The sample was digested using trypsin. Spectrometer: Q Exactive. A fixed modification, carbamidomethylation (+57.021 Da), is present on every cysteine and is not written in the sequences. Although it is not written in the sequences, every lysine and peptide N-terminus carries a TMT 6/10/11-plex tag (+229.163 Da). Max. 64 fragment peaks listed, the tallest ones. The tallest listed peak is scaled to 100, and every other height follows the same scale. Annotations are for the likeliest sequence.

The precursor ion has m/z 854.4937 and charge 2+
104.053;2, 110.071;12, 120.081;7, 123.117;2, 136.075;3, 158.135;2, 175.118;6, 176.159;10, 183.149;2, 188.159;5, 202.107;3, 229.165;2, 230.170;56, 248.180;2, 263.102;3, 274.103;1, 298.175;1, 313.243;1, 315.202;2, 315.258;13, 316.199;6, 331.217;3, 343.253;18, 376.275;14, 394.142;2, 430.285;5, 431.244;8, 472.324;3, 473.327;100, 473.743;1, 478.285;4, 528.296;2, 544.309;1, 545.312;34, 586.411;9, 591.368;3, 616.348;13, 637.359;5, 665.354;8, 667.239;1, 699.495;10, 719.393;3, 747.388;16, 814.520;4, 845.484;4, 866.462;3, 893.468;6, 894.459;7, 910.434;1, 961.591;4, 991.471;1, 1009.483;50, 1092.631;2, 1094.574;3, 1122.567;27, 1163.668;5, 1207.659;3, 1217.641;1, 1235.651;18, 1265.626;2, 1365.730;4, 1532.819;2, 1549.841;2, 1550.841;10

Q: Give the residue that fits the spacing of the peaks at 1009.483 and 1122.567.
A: Gap 113.084: leucine or isoleucine (L/I), residue mass 113.084.

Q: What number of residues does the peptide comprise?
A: Its length is 11 residues.

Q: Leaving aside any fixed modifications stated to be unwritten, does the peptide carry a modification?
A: No, none.

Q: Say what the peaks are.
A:
376.28 y1 +K
473.33 y2 +P
586.41 y3 +L
699.50 y4 +L
814.52 y5 +D
961.59 y6 +F
1092.63 y7 +M
1163.67 y8 +A
1365.73 y10 +SD
343.25 b1 +I
430.29 b2 +S
545.31 b3 +D
616.35 b4 +A
747.39 b5 +M
894.46 b6 +F
1009.48 b7 +D
1122.57 b8 +L
1235.65 b9 +L
991.47 b7-H2O
1217.64 b9-H2O
315.26 a1
719.39 a5
866.46 a6
1094.57 a8
1207.66 a9
845.48 precursor-H2O 2+
263.10 internal FD
274.10 internal SDA
394.14 internal MFD
104.05 M immonium
120.08 F immonium
230.17 tag ion

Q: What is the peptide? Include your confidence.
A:
1. ISDAMFDLLPK (confidence 99%)

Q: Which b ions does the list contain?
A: b1, b2, b3, b4, b5, b6, b7, b8 and b9.